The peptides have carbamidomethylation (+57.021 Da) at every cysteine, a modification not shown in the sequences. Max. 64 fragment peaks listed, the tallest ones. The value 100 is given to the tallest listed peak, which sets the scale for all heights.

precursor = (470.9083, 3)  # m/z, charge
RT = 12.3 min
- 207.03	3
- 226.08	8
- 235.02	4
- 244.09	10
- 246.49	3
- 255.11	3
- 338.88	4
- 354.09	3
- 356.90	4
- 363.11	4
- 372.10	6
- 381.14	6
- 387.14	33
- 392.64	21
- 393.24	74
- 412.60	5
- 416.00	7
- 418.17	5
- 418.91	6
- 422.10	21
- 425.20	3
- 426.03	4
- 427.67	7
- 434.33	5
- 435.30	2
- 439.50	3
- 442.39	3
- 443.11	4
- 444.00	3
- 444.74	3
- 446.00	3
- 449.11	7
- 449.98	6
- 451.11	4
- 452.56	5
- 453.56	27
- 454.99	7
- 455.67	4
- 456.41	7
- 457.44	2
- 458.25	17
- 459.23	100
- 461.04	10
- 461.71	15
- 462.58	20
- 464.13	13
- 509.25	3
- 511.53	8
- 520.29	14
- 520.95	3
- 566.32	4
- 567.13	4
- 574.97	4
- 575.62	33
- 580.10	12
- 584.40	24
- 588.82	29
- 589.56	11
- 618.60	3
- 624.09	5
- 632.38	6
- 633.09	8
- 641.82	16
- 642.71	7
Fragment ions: 244.09 [y2 +PK], 381.14 [y3 +H], 509.25 [y4 +K], 520.29 [y9^2+], 588.82 [y10^2+ +H], 393.24 [y10^3+], 422.10 [y11^3+ +S], 235.02 [b2 +FS], 372.10 [b3 +H], 584.40 [b10^2+], 633.09 [b11^2+ +P], 226.08 [y2-H2O]
ID: FSHVTNTDKHPK
Match confidence: confident
Formula: C62H95N19O19
Monoisotopic mass: 1409.7052 Da
Precursor error: -1.5 ppm
Explained intensity: 29%
Bonds covered: 7 of 11
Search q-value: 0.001
From protein: C4-dicarboxylate-binding periplasmic protein DctP (dctP, Q9KQR9)
Protein positions: 33-44
Precursor neutral mass: 1409.703 Da
Order not shown by the fragments: V4-D8

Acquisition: Material from Vibrio cholerae was analysed. Sample details: strain: N16961 (El Tor O1); material: culture supernatant; genotype: wild type; medium: LB broth; fraction: gel segment 10. The proteins underwent trypsin digestion. Acquisition instrument: LTQ Orbitrap Velos. Fragment masses are of low resolution, good to about 0.5 m/z.